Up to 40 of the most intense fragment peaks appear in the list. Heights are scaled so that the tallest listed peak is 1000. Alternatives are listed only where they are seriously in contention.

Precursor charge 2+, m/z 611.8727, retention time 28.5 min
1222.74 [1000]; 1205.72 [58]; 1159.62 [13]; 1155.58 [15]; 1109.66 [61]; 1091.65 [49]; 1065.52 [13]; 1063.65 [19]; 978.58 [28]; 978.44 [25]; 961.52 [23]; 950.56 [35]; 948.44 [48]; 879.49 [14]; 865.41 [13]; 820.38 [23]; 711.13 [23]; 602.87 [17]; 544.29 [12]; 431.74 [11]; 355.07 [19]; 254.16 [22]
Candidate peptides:
1) RPRVQNQVIL (0.85)
2) anything else (0.15)
PTMs: none
Formula: C53H95N19O14
Monoisotopic mass: 1221.7306 Da
Precursor mass error: +0.2 ppm
Bonds covered: 4 of 9
From protein: Ninein (NIN, Q8N4C6)
Precursor neutral mass: 1221.731 Da
Interpreted peaks:
254.16,b2
431.74,b7-NH3^2
602.87,precursor-H2O^2
879.49,b7
950.56,a8
961.52,b8-NH3
978.58,b8
1063.65,a9
1091.65,b9
1222.74,precursor

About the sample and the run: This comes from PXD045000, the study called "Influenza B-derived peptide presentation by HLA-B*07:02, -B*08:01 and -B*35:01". The sample was taken from Homo sapiens. These peptides were analyzed without prior protease digestion. Instrument: Q Exactive.